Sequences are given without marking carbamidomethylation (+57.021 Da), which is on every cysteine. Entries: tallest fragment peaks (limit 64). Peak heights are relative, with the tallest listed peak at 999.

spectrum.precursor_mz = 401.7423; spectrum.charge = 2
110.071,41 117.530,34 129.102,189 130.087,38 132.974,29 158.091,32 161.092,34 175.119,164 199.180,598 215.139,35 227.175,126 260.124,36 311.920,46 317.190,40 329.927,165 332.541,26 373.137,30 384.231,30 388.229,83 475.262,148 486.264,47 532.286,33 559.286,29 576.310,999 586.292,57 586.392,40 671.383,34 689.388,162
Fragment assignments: 175.119 (y1 +R), 317.190 (y3 +AA), 388.229 (y4 +A), 475.262 (y5 +S), 576.310 (y6 +T), 689.388 (y7 +I), 227.175 (b2 +II), 158.091 (y1-NH3), 559.286 (y6-NH3), 671.383 (y7-H2O), 199.180 (a2), 215.139 (IT internal), 260.124 (TSA internal)
Candidate sequences:
  IITSAAAR (confidence 0.99)
PTMs: none
Calculated mass: 801.4709 Da
Matched intensity: 75%
Bond coverage: 6 of 7
Observed mass: 801.470 Da

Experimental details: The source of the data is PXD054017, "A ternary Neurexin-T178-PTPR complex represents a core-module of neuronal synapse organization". The study's record names Mus musculus and Rattus norvegicus. Sample details: genotype: T178B knockdown (shRNA); treatment: affinity purification with anti-PTPRS; method: Q Exactive HF-X, HCD top25. The protein sample was treated with trypsin for digestion.